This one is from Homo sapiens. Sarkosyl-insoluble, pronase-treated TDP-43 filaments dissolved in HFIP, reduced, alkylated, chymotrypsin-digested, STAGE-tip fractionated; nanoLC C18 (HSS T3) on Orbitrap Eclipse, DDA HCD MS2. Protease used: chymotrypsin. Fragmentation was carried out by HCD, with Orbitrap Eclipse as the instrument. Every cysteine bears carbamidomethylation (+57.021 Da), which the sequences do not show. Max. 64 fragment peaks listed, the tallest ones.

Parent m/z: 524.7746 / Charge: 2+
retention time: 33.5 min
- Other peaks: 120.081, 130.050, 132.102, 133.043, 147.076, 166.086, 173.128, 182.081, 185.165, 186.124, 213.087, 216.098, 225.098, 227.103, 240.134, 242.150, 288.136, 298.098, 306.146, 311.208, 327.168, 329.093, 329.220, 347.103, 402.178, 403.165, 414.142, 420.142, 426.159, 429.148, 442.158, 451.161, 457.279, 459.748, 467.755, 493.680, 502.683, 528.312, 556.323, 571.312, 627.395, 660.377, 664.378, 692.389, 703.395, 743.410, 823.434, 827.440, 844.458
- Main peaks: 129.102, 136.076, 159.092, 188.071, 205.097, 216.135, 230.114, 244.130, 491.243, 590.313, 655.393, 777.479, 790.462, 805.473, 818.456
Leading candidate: SKIQATNTW 0.99
Modified residues: none
Elemental formula: C46H73N13O15
Precursor mass error: -0.2 ppm
Intensity explained: 17%
Cleavages seen: 6 of 8
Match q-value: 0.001
Source protein: Scavenger receptor cysteine-rich type 1 protein M130 (CD163, Q86VB7)
Location: 428-436
Taxon: Homo sapiens
Neutral mass: 1047.535 Da
Stretches of unproven order: S1-K2, T6-N7
Annotated peaks:
205.097 y1
159.092 imm(W)
216.135 b2
306.146 y2
329.220 b3
743.410 b7
311.208 b3-18
827.440 b8-17
844.458 b8
403.165 y3-17
457.279 b4
528.312 b5
288.136 y2-18
402.178 y3-18